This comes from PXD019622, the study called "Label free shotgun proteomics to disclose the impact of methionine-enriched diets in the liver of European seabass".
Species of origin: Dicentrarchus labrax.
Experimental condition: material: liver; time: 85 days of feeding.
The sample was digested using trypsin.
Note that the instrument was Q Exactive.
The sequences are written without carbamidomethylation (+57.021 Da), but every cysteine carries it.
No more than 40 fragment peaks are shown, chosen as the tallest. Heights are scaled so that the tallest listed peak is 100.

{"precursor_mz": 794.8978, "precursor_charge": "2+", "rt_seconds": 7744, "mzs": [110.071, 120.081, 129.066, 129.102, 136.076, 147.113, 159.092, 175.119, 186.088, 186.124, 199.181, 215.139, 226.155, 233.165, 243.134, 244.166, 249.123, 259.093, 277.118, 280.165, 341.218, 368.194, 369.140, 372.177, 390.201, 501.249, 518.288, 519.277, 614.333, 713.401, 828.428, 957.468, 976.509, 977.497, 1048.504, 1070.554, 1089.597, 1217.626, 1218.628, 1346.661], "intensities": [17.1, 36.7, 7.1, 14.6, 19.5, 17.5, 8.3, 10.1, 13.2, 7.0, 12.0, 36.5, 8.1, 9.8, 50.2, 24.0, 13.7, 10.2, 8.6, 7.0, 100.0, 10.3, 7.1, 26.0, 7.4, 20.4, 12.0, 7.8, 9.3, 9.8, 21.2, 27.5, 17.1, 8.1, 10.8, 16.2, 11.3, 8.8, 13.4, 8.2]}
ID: IEEFLEDVLCPPK
Estimated confidence: very high, 99%
Molecular formula: C72H113N15O23S
Monoisotopic mass: 1587.7854 Da
Intensity explained: 69%
Bonds covered: 11 of 12
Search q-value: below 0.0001
Neutral mass: 1587.781 Da
Residues whose order the peaks leave open: I1-E2
Ions assigned: 147.113 y1, 244.166 y2, 341.218 y3, 501.249 y4, 614.333 y5, 713.401 y6, 828.428 y7, 957.468 y8, 1070.554 y9, 1217.626 y10, 1346.661 y11, 243.134 b2, 372.177 b3, 129.102 y1-H2O, 226.155 y2-H2O, 215.139 a2, 249.123 EF-CO internal, 259.093 EE internal, 277.118 EF internal, 390.201 EFL internal, 120.081 imm F